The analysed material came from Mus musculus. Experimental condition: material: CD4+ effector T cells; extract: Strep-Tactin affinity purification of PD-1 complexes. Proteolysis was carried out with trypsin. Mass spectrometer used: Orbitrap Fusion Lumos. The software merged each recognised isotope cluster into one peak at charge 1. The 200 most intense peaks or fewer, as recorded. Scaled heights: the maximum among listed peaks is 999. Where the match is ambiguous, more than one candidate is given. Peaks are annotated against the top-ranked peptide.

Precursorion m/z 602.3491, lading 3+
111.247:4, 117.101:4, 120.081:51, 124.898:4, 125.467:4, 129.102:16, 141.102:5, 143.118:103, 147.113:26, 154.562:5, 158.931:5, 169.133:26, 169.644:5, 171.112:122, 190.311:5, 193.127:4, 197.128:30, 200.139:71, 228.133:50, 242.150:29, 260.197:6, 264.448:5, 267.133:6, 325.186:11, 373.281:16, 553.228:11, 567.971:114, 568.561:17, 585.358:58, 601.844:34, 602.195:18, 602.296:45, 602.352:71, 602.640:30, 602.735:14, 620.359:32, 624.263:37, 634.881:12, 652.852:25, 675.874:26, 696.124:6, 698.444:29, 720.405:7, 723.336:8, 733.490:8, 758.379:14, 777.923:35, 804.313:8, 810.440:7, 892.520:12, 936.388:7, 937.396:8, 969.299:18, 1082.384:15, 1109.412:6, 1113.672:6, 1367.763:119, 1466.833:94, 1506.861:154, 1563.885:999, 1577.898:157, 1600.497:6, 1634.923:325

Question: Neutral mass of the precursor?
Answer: 1804.025 Da; that is (m/z − 1.00728) times 3.

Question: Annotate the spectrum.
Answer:
y1-H2O	129.102
a2	143.118
y1	147.113
int PV-CO	169.133
b2	171.112
int PV	197.128
int VQ-CO	200.139
int VQ	228.133
b3	242.150
y2	260.197
int PVQ	325.186
y3	373.281
y5	585.358
parent^3	602.352
y10^2	620.359
y11-NH3^2	675.874
y6	698.444
y7	892.520
y11	1367.763
y12	1466.833
y13	1563.885
y14	1634.923

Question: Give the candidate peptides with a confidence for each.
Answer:
#1 GLAPVQAYLH[Carbamidomethyl]IPDIIK (90%)

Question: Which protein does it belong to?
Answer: Pyruvate carboxylase, mitochondrial (Pc, Q05920), residues 89 to 104 (not unique: other genes encoding it, 1).

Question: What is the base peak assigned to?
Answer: m/z 1563.885, ion y13, the last 13 residues (PVQAYLHIPDIIK), charge 1+.